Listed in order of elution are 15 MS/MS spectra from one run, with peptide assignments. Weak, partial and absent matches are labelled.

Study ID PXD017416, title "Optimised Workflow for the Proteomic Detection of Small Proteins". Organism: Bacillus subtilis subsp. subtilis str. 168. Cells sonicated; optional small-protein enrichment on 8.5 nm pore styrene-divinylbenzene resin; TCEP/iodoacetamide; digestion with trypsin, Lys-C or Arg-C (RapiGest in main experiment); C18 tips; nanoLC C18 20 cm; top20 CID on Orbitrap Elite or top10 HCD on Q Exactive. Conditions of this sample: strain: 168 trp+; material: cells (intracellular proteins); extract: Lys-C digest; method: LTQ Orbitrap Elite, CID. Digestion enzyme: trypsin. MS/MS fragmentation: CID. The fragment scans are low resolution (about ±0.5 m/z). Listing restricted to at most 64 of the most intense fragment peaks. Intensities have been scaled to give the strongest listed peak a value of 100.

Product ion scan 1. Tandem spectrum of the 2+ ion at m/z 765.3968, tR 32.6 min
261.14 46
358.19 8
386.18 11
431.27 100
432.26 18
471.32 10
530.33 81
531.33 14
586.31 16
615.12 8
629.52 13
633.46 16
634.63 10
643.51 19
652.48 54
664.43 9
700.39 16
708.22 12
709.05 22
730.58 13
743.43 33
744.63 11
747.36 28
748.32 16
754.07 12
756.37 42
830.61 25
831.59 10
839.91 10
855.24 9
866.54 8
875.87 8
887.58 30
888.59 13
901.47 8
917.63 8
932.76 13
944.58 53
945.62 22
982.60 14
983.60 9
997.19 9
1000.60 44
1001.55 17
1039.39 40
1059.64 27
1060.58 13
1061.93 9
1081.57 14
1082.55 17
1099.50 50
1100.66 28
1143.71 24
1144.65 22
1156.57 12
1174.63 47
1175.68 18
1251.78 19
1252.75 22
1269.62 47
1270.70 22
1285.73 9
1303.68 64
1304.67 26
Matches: no confident match

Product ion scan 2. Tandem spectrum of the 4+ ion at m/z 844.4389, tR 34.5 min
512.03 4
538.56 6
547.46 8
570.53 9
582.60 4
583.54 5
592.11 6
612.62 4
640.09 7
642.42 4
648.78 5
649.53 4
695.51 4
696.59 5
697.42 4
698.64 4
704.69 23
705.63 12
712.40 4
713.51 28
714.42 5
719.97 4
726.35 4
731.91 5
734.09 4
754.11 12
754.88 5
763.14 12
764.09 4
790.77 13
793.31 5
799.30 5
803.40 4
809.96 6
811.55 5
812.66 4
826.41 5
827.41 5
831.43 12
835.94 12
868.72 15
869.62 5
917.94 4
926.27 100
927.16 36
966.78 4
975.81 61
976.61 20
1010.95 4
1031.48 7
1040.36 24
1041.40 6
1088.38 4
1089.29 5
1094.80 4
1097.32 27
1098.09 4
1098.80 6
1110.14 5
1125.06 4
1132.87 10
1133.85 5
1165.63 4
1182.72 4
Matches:
- QESPRLVETAANEVN(deam)GVILVDHNERQQSIK, 35%
- QESPRLVETAANEVNGVILVDHN(deam)ERQQSIK, 15%
- QESPRLVETAANEVNGVILVDHNERQ(deam)QSIK, 15%
- QESPRLVETAANEVNGVILVDHNERQQ(deam)SIK, 15%
The fragments leave the site open.
Labelled peaks (first sequence): 570.53 = y9++, 790.77 = y13++, 868.72 = y15++, 926.27 = y16++, 975.81 = y17++, 1097.32 = y19++, 1132.87 = y20++, 1182.72 = b11, 713.51 = b13++, 763.14 = b14++, 1040.36 = y18++ or b9

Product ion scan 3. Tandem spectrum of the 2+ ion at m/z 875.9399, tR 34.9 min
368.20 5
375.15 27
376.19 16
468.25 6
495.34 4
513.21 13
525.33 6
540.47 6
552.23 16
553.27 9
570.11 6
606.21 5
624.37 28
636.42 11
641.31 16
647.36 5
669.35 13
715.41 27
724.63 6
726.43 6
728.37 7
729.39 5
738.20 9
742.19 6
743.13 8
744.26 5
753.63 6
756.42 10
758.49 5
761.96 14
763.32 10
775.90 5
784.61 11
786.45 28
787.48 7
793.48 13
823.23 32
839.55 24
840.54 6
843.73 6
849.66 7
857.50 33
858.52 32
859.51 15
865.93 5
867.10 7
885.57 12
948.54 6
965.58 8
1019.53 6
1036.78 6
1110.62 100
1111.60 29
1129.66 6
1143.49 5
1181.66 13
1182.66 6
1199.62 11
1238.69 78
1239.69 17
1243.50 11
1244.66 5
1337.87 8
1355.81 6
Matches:
- VEANVGAPQVAYRETF, 99%
Labelled peaks: 715.41 = y5, 786.45 = y6, 885.57 = y7, 1110.62 = y9, 1181.66 = y10, 1238.69 = y11, 726.43 = y13++, 761.96 = y14++, 513.21 = b5, 641.31 = b7, 965.58 = b10, 1199.62 = b12, 1355.81 = b13, 743.13 = b14++, 793.48 = b15++, 495.34 = b5-H2O, 624.37 = b7-NH3, 948.54 = b10-NH3, 1019.53 = b11-NH3, 552.23 = y4 or b6-H2O, 669.35 = y12++ or b13-H2O++, 1337.87 = y12 or b13-H2O, 867.10 = p-H2O++, 787.48 = y6 isotope, 1111.60 = y9 isotope, 1239.69 = y11 isotope

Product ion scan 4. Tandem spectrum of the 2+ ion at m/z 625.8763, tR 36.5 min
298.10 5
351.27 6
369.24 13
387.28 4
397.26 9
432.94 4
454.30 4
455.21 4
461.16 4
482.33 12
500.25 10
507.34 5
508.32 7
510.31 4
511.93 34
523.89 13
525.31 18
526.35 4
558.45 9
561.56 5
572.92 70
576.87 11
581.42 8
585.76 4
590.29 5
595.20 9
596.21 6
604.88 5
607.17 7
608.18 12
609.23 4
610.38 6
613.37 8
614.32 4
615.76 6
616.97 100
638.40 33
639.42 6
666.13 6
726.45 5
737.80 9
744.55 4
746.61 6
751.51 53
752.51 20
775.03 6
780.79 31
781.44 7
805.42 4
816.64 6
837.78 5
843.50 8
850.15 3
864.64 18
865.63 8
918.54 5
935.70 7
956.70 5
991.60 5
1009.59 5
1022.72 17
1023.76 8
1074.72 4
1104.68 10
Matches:
- EVSAIILQHLK, 99%
Labelled peaks: 397.26 = y3, 525.31 = y4, 638.40 = y5, 751.51 = y6, 864.64 = y7, 432.94 = y7++, 935.70 = y8, 1022.72 = y9, 511.93 = y9++, 387.28 = b4, 500.25 = b5, 613.37 = b6, 726.45 = b7, 991.60 = b9, 1104.68 = b10, 507.34 = y4-H2O, 508.32 = y4-NH3, 918.54 = y8-NH3, 298.10 = b3-H2O, 369.24 = b4-H2O, 482.33 = b5-H2O, 616.97 = p-H2O++, 526.35 = y4 isotope, 614.32 = b6 isotope, 639.42 = y5 isotope, 752.51 = y6 isotope, 865.63 = y7 isotope, 1023.76 = y9 isotope

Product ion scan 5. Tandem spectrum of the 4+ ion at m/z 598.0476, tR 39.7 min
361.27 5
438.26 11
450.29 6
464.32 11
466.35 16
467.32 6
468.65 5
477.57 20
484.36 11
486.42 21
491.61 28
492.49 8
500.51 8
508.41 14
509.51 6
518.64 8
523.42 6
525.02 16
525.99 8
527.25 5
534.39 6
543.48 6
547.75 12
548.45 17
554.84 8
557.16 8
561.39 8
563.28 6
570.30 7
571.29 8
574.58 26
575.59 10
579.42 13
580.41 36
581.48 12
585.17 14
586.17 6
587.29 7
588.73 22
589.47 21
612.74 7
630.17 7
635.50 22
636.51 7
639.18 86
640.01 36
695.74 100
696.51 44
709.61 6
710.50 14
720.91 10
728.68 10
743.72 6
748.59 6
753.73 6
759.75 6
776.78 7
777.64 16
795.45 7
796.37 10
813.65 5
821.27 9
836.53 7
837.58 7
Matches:
- LFRFANSYLEVMNERENQ(deam)K, 30%
- LFRFANSYLEVMN(deam)ERENQK, 20%
- LFRFANSYLEVMNEREN(deam)QK, 20%
- LFRFANSYLEVMNERENQK with an M+1 precursor, 5%
Labelled peaks (first sequence): 639.18 = y10++, 695.74 = y11++, 777.64 = y12++, 821.27 = y13++, 710.50 = y17+++, 635.50 = b5, 836.53 = b7, 500.51 = b8++, 547.75 = y13+++ or b9-H2O++, 636.51 = b5 isotope

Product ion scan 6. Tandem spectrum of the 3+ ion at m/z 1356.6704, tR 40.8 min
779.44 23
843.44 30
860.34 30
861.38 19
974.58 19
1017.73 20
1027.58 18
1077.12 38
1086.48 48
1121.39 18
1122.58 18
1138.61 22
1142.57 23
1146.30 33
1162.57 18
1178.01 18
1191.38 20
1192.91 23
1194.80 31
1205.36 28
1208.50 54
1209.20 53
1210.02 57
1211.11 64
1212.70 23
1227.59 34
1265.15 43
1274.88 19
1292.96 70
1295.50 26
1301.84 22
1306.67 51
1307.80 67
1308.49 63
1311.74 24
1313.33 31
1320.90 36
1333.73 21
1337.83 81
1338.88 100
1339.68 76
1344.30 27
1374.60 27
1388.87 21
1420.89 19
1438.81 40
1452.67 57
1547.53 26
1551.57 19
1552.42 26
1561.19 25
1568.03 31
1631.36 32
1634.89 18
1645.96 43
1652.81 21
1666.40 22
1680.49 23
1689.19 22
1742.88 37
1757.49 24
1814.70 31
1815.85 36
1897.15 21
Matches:
- SLLRNPN(deam)TVSEVQELSESRFQPVYEQSGLSHDYEK with an M+1 precursor, 20%
- SLLRN(deam)PNTVSEVQELSESRFQPVYEQSGLSHDYEK with an M+1 precursor, 20%
Labelled peaks (first sequence): 1212.70 = b11, 1311.74 = b12, 1208.50 = b21++, 1306.67 = b23++, 1452.67 = b25++, 1689.19 = b30++, 1757.49 = b31++, 1814.70 = b32++, 1307.80 = b34+++, 779.44 = b7-NH3

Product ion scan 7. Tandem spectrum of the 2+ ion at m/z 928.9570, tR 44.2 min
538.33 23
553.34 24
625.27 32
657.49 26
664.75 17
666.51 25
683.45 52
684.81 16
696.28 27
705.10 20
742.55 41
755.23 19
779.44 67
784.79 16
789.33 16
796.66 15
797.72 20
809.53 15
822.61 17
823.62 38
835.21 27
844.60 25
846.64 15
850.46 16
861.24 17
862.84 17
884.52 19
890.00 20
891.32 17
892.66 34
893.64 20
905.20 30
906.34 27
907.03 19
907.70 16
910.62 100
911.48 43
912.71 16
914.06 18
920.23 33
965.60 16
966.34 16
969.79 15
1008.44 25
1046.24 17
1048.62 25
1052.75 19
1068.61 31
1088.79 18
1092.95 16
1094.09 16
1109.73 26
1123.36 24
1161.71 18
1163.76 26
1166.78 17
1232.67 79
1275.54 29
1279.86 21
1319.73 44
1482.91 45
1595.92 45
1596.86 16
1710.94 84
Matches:
- STMQ(deam)ELNSRLASYLDK, 95%
Labelled peaks: 538.33 = y4, 625.27 = y5, 809.53 = y7, 965.60 = y8, 1052.75 = y9, 1166.78 = y10, 1279.86 = y11, 705.10 = y12++, 835.21 = y14++, 892.66 = b8, 1048.62 = b9, 1161.71 = b10, 1232.67 = b11, 1319.73 = b12, 1482.91 = b13, 1595.92 = b14, 1710.94 = b15, 920.23 = p-H2O++, 893.64 = b8 isotope, 1596.86 = b14 isotope

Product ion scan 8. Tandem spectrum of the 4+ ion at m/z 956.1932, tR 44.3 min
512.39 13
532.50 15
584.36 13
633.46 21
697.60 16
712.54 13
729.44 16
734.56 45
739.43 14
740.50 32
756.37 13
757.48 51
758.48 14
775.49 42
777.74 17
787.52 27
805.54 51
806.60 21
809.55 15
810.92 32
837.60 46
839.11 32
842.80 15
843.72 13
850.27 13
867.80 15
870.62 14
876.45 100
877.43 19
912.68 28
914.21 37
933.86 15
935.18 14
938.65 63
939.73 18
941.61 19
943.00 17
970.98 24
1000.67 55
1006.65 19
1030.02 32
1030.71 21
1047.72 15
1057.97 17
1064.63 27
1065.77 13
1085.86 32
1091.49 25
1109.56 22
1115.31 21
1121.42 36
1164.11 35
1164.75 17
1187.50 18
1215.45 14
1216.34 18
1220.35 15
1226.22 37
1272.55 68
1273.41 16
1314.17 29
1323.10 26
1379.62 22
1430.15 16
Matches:
- IGETHEGASQMDWMEQEQER(cit)GITITSAATTAQWK, 65%
- IGETHEGASQMDWMEQ(deam)EQERGITITSAATTAQWK, 10%
- IGETHEGASQMDWMEQEQ(deam)ERGITITSAATTAQWK, 5%
- IGETHEGASQ(deam)MDWMEQEQERGITITSAATTAQWK, 5%
The fragments leave the site open.
Labelled peaks (first sequence): 532.50 = y4, 633.46 = y5, 734.56 = y6, 805.54 = y7, 876.45 = y8, 1064.63 = y10, 1187.50 = b20++, 1216.34 = b21++, 1272.55 = b22++, 1323.10 = b23++, 1379.62 = b24++, 1430.15 = b25++, 1121.42 = b31+++, 1164.11 = b32+++, 1226.22 = b33+++, 1314.17 = b23-H2O++, 787.52 = b14++ or y7-H2O, 806.60 = y7 isotope, 877.43 = y8 isotope, 1065.77 = y10 isotope

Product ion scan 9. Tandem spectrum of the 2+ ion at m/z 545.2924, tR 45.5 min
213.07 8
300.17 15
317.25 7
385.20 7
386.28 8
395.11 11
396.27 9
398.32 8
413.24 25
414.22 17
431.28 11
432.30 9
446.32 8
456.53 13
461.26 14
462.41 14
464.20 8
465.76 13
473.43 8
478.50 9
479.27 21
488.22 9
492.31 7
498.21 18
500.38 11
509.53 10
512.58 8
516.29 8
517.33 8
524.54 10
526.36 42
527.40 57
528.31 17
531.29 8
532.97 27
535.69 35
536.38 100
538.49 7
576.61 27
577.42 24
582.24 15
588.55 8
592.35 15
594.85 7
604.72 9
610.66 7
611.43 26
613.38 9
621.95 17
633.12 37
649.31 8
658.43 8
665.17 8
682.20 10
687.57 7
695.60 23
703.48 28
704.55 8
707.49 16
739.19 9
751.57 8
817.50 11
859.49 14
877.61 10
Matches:
- VIGIDLGTTNS, 55%
Labelled peaks: 479.27 = y5, 592.35 = y6, 707.49 = y7, 877.61 = y9, 213.07 = b2, 611.43 = b6, 461.26 = y5-H2O, 859.49 = y9-H2O, 751.57 = b8-H2O, 536.38 = p-H2O++

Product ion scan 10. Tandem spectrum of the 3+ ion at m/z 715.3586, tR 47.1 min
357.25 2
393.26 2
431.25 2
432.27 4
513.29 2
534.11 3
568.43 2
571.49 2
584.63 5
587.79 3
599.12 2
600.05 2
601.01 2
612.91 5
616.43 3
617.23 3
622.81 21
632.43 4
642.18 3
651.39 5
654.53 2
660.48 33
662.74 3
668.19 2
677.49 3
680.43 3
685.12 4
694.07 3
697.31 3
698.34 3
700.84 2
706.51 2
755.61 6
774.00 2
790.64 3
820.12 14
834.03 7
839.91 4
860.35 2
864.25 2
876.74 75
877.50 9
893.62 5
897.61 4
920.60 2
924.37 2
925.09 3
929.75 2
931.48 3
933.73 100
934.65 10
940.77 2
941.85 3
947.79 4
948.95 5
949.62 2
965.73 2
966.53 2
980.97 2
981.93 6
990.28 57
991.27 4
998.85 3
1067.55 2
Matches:
- NIIHGSDSLESAEREINIF, 99%
Labelled peaks: 393.26 = y3, 834.03 = y15++, 612.91 = b12++, 820.12 = b15++, 876.74 = b16++, 933.73 = b17++, 622.81 = b17+++, 990.28 = b18++, 660.48 = b18+++

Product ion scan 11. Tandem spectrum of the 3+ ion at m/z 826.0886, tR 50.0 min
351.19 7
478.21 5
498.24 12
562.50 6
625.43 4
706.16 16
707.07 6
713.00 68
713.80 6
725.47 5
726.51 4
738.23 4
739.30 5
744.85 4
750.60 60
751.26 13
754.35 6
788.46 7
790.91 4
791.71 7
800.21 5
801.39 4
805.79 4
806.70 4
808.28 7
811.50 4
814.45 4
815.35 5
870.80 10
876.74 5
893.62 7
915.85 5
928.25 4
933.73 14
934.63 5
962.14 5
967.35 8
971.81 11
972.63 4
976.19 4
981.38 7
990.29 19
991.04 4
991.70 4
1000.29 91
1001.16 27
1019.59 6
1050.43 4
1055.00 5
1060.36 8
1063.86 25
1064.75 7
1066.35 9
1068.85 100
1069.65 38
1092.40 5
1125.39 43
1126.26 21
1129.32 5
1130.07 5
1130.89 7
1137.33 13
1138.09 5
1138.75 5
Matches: none found

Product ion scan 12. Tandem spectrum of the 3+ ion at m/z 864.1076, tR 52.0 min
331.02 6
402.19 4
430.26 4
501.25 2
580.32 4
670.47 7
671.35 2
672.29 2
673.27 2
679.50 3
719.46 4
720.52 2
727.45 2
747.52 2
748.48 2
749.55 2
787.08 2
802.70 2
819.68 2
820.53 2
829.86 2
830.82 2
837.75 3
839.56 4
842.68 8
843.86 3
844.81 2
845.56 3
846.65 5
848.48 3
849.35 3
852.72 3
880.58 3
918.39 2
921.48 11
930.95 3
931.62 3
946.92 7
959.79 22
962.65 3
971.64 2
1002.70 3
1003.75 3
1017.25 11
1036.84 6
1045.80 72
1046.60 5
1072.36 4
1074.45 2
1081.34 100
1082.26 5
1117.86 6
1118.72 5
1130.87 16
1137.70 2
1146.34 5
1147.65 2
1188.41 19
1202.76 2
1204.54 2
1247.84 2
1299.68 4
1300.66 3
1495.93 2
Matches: none found

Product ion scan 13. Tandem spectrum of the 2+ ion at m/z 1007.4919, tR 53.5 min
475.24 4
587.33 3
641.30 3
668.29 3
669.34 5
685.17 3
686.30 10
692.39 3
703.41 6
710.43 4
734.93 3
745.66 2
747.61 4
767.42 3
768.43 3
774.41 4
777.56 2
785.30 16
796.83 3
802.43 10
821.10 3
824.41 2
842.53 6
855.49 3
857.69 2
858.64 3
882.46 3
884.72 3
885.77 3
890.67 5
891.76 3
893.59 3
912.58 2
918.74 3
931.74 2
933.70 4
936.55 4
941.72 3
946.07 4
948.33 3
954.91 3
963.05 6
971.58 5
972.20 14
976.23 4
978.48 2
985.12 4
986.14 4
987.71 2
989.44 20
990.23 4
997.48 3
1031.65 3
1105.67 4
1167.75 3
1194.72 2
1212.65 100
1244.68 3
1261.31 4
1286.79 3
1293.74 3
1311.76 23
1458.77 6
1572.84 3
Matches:
- VEVNNFVPEYLTFDAEK, 90%
Labelled peaks: 710.43 = y6, 1212.65 = y10, 1311.76 = y11, 1458.77 = y12, 1572.84 = y13, 893.59 = y15++, 703.41 = b6, 802.43 = b7, 692.39 = y6-H2O, 1194.72 = y10-H2O, 1293.74 = y11-H2O, 686.30 = b6-NH3, 785.30 = b7-NH3, 882.46 = b8-NH3, 1286.79 = b11-H2O, 774.41 = a7

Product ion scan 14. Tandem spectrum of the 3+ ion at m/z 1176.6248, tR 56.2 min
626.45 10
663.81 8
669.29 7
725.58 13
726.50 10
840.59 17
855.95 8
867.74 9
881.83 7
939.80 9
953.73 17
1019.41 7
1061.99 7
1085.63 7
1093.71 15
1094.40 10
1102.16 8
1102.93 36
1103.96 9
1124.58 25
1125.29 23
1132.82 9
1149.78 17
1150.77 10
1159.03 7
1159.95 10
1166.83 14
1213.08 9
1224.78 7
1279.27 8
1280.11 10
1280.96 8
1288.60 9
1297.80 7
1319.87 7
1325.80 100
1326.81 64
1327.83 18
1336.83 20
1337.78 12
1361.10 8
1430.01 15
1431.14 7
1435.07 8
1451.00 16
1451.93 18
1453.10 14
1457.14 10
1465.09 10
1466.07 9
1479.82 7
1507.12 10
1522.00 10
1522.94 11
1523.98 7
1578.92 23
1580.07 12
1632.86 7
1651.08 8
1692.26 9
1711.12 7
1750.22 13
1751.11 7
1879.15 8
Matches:
- DANEAVALSARNIPGVTVVEANGINVLDVVNHEK, 90%
Labelled peaks: 626.45 = y5, 725.58 = y6, 840.59 = y7, 953.73 = y8, 1166.83 = y10, 1336.83 = y12, 669.29 = y12++, 1451.00 = y13, 1522.00 = y14, 1651.08 = y15, 1750.22 = y16, 1102.16 = y21++, 1159.03 = y22++, 1465.09 = y28++, 1325.80 = b13, 663.81 = b13++, 1479.82 = b15, 1578.92 = b16, 939.80 = b19++, 1125.29 = b23++, 1288.60 = b26++, 1319.87 = y12-NH3, 1279.27 = b26-H2O++, 1297.80 = a13, 1149.78 = y10-NH3 or y22-H2O++, 1451.93 = b29++ or a15, 1326.81 = b13 isotope, 1337.78 = y12 isotope, 1522.94 = y14 isotope, 1580.07 = b16 isotope, 1751.11 = y16 isotope

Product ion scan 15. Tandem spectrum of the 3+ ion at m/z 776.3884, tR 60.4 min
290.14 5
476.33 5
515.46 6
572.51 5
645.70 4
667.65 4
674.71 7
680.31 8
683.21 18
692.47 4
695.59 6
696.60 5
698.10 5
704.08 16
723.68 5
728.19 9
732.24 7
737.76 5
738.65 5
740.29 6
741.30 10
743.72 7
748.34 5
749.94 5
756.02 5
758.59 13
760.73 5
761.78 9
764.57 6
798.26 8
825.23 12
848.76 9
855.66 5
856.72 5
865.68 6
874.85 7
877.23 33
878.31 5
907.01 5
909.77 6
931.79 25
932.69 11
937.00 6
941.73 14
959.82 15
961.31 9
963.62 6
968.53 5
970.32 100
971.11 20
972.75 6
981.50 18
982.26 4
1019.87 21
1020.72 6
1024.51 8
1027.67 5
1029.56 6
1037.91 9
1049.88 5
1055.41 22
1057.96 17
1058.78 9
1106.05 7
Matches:
- FAAVGEGTN(deam)DTRLEDIISRYV, 90%
Labelled peaks: 798.26 = y13++, 848.76 = y14++, 877.23 = y15++, 941.73 = y16++, 970.32 = y17++, 1019.87 = y18++, 680.31 = y18+++, 1055.41 = y19++, 704.08 = y19+++, 290.14 = b3, 1024.51 = b19++, 683.21 = y11++ or b19+++